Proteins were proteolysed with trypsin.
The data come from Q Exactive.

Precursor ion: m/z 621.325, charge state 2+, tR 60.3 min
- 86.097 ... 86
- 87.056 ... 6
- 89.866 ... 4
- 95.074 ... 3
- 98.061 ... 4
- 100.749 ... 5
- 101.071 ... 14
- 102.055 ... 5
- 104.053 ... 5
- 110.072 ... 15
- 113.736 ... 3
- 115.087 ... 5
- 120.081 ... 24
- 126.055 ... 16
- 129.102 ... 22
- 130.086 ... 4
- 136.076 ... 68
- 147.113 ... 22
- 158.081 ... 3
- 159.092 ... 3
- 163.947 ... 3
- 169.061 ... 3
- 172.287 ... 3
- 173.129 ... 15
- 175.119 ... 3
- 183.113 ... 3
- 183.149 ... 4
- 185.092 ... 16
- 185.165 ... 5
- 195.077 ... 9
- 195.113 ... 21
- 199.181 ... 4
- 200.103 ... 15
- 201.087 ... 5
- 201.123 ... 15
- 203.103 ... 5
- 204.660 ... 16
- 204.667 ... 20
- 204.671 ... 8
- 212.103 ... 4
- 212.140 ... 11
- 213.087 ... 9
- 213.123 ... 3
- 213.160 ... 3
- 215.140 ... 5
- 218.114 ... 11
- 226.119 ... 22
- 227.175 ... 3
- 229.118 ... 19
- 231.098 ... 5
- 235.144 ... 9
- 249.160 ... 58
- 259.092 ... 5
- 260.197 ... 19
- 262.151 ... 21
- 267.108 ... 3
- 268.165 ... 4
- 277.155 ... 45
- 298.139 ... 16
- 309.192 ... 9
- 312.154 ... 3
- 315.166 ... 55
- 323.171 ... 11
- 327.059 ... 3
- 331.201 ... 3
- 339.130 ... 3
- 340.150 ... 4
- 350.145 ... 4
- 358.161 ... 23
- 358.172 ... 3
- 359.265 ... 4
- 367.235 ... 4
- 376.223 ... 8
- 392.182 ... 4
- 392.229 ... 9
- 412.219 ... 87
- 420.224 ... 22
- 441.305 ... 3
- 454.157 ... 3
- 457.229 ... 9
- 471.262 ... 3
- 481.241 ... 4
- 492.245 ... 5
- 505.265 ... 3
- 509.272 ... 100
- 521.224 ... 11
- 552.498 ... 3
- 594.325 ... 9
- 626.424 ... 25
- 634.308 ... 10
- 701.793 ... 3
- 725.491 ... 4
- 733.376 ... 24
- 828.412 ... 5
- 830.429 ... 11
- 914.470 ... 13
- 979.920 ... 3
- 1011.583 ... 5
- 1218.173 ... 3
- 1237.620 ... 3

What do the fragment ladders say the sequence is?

Charge 2+ and m/z 621.325 put the neutral mass of the precursor at 1240.635 Da.

From a start of water plus a proton (19.018), the y ions read from the C-terminal end:
y2 218.114: +199.096 = a gap consistent with A + Q
y3 315.166: +97.052 = P
y4 412.219: +97.053 = P
y5 509.272: +97.053 = P
How far from the last y ion to MH+? 732.37 = a gap, left open

b ions, from the N-terminus, starting at a proton (1.007):
b2 277.155: +276.148 = a gap consistent with L/I + Y
b3 376.223: +99.068 = V
b4 505.265: +129.042 = E
b5 634.308: +129.043 = E
b6 733.376: +99.068 = V
b7 830.429: +97.053 = P

Together the steps give [276.148]VEEVPPP[199.096], with each open stretch written as its mass.

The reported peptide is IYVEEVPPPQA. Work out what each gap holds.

276.148: IY, 276.147 by calculation
199.096: QA, 199.096 by calculation
Calculated mass 1240.634 Da; observed 1240.635 Da.

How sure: very high
Fragment annotation:
Imm-L/I 86.097
Imm-Q 101.071
Imm-E 102.055
Imm-Y 136.076
internal-PP 195.113
y2-H2O 200.103
y2-NH3 201.087
internal-VE-CO 201.123
y2 218.114
internal-PQ 226.119
internal-VE 229.118
internal-EE-CO 231.098
a2 249.160
internal-EE 259.092
b2 277.155
y3-NH3 298.139
y3 315.166
internal-PPQ 323.171
internal-VEE-H2O 340.150
internal-VEE 358.161
b3 376.223
internal-YVE 392.182
y4 412.219
internal-PPPQ 420.224
internal-VEEV 457.229
y5-NH3 492.245
b4 505.265
y5 509.272
internal-YVEE 521.224
b5 634.308
b6 733.376
b7 830.429